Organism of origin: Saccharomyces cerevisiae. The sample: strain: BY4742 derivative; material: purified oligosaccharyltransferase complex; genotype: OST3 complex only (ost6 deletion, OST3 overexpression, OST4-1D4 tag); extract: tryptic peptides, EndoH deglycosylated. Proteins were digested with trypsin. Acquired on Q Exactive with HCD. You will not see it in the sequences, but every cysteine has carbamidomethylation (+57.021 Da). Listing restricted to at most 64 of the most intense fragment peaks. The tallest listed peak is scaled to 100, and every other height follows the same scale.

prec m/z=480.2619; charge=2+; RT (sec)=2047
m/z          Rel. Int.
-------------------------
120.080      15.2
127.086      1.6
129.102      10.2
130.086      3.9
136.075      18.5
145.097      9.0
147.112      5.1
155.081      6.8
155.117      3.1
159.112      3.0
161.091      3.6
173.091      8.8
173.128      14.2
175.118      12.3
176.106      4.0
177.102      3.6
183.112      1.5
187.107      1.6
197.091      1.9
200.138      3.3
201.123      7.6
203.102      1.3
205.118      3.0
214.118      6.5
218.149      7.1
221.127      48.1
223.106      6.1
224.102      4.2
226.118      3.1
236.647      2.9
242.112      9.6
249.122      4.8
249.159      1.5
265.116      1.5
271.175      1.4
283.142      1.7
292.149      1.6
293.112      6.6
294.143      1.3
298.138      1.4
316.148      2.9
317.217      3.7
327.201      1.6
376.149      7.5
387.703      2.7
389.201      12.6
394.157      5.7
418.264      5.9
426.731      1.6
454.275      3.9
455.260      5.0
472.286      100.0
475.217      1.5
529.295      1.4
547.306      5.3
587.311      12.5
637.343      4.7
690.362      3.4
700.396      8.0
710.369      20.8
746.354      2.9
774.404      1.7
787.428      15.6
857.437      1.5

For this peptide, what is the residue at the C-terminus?
Arginine (R).

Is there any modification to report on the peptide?
No modifications to list.

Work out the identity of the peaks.
175.118 y1
472.286 y4
236.647 y4++
587.311 y5
700.396 y6
787.428 y7
173.091 b2
271.175 y2-NH3
454.275 y4-H2O
455.260 y4-NH3
155.081 b2-H2O
242.112 b3-H2O
145.097 a2
173.128 int. SL-CO
183.112 int. SL-H2O
201.123 int. SL
298.138 int. SLD-H2O
316.148 int. SLD

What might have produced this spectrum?
ATSLDPSLR (prob. 99%)

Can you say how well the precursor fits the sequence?
Against the calculated m/z of 480.2615, the error is +0.9 ppm.

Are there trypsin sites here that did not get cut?
Count: 0.

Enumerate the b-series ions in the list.
b2.

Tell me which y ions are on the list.
y1, y4, y5, y6 and y7.